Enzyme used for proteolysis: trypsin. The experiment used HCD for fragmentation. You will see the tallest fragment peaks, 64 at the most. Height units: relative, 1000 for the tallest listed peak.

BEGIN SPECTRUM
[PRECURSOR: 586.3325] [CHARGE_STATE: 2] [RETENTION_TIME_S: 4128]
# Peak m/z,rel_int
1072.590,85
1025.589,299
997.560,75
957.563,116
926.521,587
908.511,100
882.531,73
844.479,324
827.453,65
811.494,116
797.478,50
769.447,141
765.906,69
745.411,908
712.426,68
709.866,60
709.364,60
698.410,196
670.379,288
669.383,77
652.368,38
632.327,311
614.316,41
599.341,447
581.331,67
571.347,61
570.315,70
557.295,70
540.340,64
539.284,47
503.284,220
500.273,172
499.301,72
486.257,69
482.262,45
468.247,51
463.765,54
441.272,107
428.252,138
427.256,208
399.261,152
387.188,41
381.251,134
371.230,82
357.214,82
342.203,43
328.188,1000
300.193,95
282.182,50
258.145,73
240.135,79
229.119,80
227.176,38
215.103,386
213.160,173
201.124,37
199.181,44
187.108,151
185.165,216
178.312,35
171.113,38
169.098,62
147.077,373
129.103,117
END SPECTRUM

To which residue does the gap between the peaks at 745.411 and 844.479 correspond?
The gap amounts to 99.068; the matching residue is valine (V) at residue mass 99.068.

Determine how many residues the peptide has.
The peptide is 11 residues long.

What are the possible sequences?
VDLVLEKEVAG 99%

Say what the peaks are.
147.08 = y_2, 171.11 = internal VA, 185.17 = internal LV-CO, 187.11 = a_2, 201.12 = internal DL-CO, 213.16 = internal LV, 215.10 = b_2, 229.12 = internal DL, 240.14 = internal EK-H2O, 258.15 = internal EK, 300.19 = a_3, 328.19 = b_3, 342.20 = internal VLE, 357.21 = internal KEV, 371.23 = internal LEK, 387.19 = internal EKE, 399.26 = a_4, 427.26 = b_4, 428.25 = internal KEVA, 441.27 = internal DLVL, 463.77 = b_8^2, 486.26 = y_5-NH3, 500.27 = internal LEKE, 503.28 = y_5, 540.34 = b_5, 614.32 = y_6-H2O, 632.33 = y_6, 669.38 = b_6, 745.41 = y_7, 797.48 = b_7, 827.45 = y_8-NH3, 844.48 = y_8, 908.51 = b_8-H2O, 926.52 = b_8, 957.56 = y_9, 1025.59 = b_9, 1072.59 = y_10

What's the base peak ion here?
Identity of m/z 328.188: b_3 - the first 3 residues (VDL), charge 1+.